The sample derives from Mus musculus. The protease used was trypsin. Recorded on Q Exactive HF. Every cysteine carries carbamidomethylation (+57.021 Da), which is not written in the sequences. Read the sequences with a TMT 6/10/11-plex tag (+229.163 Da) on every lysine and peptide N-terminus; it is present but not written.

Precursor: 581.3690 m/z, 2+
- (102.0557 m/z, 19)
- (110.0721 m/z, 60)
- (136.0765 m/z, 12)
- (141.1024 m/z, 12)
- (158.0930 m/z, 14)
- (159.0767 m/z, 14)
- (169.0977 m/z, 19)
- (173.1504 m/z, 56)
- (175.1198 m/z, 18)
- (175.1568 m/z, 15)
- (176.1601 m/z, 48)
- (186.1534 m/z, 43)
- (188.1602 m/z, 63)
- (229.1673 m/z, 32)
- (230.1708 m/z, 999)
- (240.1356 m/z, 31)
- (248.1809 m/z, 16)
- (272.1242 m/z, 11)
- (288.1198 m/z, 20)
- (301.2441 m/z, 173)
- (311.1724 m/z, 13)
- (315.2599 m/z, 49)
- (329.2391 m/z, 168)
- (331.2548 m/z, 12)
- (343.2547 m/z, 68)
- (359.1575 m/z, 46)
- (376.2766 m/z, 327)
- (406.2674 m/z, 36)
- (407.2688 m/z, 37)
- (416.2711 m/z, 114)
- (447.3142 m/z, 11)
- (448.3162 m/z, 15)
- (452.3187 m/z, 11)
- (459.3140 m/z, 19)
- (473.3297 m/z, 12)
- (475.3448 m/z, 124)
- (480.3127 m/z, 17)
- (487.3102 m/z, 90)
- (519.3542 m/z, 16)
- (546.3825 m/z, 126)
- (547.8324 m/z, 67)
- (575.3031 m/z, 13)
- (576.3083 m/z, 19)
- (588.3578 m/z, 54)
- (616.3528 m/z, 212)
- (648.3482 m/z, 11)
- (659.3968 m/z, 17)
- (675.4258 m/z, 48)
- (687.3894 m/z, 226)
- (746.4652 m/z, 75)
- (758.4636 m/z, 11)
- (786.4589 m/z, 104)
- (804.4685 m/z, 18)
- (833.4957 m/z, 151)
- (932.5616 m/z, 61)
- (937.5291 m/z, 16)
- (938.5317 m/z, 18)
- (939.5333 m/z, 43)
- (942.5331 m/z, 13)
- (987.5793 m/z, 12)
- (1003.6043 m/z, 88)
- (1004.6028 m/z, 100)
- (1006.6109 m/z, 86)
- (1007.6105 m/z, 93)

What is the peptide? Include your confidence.
VSAEAVK
Assignment confidence: confident

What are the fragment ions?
{"230.1708": "intact tag", "376.2766": "y1", "687.3894": "b5", "616.3528": "b4", "301.2441": "a1", "329.2391": "b1", "833.4957": "y6", "546.3825": "y3", "475.3448": "y2", "416.2711": "b2", "786.4589": "b6", "487.3102": "b3", "746.4652": "y5", "588.3578": "a4", "675.4258": "y4", "359.1575": "internal-SAEA", "288.1198": "internal-SAE", "102.0557": "imm(E)", "459.3140": "a3", "659.3968": "a5", "159.0767": "internal-SA", "272.1242": "internal-AEA", "758.4636": "a6"}

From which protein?
Protein phosphatase 1A (Ppm1a, P49443), residues 297 to 303.

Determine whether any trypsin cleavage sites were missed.
None were missed.

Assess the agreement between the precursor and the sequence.
The m/z calculates to 581.3658, so the error is +5.5 ppm.

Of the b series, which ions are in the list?
b1, b2, b3, b4, b5 and b6.